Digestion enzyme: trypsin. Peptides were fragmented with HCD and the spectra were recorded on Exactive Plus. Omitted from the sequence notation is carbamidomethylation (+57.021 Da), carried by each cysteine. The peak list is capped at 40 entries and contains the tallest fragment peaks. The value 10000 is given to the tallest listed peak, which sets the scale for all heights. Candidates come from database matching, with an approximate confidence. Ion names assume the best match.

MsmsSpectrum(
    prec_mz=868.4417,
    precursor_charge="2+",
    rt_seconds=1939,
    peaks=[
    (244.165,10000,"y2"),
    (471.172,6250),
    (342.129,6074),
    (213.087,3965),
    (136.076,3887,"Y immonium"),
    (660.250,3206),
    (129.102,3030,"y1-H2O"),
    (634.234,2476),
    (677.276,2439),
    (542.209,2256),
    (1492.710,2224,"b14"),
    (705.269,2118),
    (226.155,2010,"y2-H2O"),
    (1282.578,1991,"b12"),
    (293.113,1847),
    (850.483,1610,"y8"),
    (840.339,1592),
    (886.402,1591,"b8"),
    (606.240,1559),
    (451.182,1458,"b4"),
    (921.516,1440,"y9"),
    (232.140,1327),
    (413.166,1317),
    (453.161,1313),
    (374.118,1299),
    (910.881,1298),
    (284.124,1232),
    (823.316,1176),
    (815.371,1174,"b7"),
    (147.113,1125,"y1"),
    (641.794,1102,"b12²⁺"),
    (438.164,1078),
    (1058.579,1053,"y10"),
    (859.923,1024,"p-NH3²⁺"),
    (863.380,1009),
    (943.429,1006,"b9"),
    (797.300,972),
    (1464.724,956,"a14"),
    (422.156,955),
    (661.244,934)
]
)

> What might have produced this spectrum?
ASYEINHAGPNQPIPK - 99%

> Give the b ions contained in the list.
b4, b7, b8, b9, b12 and b14.

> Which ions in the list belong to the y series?
y1, y2, y8, y9 and y10.